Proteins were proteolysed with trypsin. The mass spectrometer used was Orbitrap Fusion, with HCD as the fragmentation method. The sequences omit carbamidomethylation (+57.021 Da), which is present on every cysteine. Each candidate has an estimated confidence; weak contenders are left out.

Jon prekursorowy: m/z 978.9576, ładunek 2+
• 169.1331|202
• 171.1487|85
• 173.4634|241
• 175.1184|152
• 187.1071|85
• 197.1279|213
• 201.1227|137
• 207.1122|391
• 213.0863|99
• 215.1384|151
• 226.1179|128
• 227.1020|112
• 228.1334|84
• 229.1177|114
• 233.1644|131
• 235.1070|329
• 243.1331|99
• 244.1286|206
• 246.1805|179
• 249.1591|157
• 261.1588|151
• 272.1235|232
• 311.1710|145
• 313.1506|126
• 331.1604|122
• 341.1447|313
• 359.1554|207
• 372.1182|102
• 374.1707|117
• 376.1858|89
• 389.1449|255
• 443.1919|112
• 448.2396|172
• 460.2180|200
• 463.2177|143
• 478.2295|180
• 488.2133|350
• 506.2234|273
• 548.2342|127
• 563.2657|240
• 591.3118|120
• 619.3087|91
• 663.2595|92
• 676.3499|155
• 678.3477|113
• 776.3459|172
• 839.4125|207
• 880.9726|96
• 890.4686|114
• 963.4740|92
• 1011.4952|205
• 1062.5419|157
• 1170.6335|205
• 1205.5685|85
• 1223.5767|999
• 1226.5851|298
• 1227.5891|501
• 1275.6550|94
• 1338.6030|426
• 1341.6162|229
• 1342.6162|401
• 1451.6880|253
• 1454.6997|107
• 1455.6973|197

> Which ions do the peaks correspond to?
y11 1223.58, y12 1338.60, b5-H2O 488.21, b4-H2O 341.14, b5 506.22, y13 1451.69, y5 563.27, b3 272.12, b4 359.16, y7 839.41, a3 244.13, y9 1011.50, a5 478.23, y2 246.18, y4 448.24, y6 676.35, int SFID 463.22, int PDTAY 548.23, a4 331.16, a6 591.31, b6 619.31, int FID 376.19, y11-H2O 1205.57

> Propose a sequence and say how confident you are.
N[Deamidated]GVSFIDPDTAYIDSDVK
Estimated confidence: 98%